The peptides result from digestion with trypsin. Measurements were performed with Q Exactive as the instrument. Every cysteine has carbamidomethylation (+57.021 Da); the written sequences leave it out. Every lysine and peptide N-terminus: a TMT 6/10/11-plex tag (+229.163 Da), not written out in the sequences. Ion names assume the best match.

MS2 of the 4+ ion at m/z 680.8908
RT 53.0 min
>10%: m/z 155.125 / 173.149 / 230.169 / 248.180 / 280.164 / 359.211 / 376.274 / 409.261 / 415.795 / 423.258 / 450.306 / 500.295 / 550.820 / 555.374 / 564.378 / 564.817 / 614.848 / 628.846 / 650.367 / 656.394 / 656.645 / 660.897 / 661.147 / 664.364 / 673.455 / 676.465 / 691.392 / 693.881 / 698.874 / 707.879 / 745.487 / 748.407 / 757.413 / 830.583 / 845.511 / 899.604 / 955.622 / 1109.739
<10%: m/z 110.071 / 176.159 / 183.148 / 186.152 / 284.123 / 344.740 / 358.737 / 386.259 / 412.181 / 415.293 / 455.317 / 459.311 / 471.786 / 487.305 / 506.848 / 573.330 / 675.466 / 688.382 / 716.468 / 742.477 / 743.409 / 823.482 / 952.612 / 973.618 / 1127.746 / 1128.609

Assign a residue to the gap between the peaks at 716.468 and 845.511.
They sit 129.043 apart, and that matches glutamate (E) (residue mass 129.043).

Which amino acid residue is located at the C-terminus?
K (lysine).

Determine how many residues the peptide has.
Its length is 16 residues.

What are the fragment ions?
230.17	cleaved tag
284.12	EPG internal
358.74	b2^2
359.21	b1
376.27	y1
412.18	PGEQ internal
415.80	y3^2
423.26	b3^2
450.31	y4-H3PO4^2
455.32	PK internal
459.31	KE-CO internal
471.79	b4^2
487.31	KE internal
500.30	b5^2
506.85	y5-H3PO4^2
555.37	y6-H3PO4^2
564.82	b6^2
628.85	b7^2
656.39	precursor-H3PO4^4
656.65	precursor-H3PO4^4+i
664.36	b8^2
698.87	b9-H2O^2
707.88	b9^2
716.47	b2
748.41	b10-H2O^2
757.41	b10^2
830.58	y3
845.51	b3
899.60	y4-H3PO4
1109.74	y6-H3PO4

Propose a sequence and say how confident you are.
EKEPGEQASVPLS[Phospho]PKK (prob. 99%)

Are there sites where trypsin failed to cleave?
Missed after K2 and K15; count 2.

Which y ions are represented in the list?
y1 and y3.

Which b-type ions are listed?
b1, b2, b3, b4, b5, b6, b7, b8, b9 and b10.